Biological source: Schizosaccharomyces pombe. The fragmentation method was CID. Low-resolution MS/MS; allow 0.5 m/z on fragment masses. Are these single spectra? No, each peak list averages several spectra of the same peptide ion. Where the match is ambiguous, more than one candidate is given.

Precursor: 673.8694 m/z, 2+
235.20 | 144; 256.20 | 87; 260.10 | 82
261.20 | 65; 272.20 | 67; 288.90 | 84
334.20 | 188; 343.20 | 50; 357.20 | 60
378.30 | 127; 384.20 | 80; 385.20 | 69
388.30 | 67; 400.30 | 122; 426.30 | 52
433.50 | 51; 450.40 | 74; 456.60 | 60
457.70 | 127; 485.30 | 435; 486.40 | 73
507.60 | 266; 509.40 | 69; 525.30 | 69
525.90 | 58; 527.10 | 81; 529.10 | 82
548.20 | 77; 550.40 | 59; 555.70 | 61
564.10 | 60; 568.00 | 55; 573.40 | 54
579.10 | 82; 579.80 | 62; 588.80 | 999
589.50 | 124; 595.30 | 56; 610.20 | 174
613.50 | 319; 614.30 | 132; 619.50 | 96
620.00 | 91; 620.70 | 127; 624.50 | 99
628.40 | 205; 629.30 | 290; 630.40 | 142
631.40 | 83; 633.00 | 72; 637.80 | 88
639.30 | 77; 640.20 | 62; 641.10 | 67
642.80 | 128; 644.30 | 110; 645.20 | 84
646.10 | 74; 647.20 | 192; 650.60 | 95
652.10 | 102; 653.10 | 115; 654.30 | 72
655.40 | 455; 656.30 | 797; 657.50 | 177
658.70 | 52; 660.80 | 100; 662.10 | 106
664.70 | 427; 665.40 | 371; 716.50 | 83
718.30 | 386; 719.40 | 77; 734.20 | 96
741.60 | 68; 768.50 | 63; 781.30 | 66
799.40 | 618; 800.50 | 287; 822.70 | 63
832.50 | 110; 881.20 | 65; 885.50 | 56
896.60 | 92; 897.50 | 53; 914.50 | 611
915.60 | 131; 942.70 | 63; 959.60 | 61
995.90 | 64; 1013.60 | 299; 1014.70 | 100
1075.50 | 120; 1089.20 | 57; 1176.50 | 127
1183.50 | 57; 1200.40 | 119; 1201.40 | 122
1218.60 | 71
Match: GIYVDGEKPQLK, 99%
Modifications: none
Share of listed intensity explained: 36%
Cleavages seen: 8 of 11
Source protein: Large ribosomal subunit protein uL6m (mrpl16, Q09865)
Stretches of unproven order: G1-I2, G6-E7, L11-K12
Peak labels: 260.10 y2; 388.30 y3; 485.30 y4; 613.50 y5; 799.40 y7; 400.30 y7 2+; 914.50 y8; 1013.60 y9; 1176.50 y10; 588.80 y10 2+; 334.20 b3; 548.20 b5; 734.20 b7; 959.60 b9; 595.30 y5-H2O; 664.70 precursor-H2O 2+; 486.40 y4 iso1; 800.50 y7 iso1; 915.60 y8 iso1; 1014.70 y9 iso1